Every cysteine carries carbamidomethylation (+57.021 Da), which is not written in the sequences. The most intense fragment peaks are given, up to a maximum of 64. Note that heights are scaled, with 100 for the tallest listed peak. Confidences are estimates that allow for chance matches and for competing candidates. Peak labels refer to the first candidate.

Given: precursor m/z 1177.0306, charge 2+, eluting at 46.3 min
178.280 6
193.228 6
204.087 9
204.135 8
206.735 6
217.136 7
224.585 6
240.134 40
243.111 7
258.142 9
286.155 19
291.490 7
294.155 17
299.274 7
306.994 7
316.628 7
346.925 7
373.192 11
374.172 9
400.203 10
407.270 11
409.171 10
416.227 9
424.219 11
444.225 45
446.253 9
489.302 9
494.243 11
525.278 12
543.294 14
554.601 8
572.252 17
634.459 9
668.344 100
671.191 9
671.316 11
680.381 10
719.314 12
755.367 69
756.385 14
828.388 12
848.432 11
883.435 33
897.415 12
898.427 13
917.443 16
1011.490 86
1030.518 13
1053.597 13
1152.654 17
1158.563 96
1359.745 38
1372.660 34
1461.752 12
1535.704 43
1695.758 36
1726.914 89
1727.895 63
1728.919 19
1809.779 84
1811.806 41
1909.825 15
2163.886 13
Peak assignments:
- y4, 424.219
- y6 +PF, 668.344
- y7 +S, 755.367
- y8 +Q, 883.435
- y10 +GA, 1011.490
- y11 +F, 1158.563
- y13 +DV, 1372.660
- y14 +Y, 1535.704
- y15 +C, 1695.758
- y17 +VN[+0.9840], 1909.825
- b3 +GTV, 258.142
- b4 +W, 444.225
- b5 +V, 543.294
- b3-H2O, 240.134
- b5-H2O, 525.278
- a4, 416.227
- internal VW, 286.155
What it could be:
1. GTVWVN[+0.9840]CYDVFGAQSPFGGYK | 75%
2. GTVWVNCYDVFGAQSPFGGYK selected as M+1 | 20%
Deamidation and a 13C precursor both add about 1 Da.
Precursor neutral mass: 2352.047 Da

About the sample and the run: The sample was obtained from Homo sapiens. Recorded for this sample: run type: fraction series; strain: Hep3B; material: cells; health: hepatocellular carcinoma; method: Q Exactive, data-dependent LC-MS/MS; fraction: fraction 16. The data were collected using HCD fragmentation.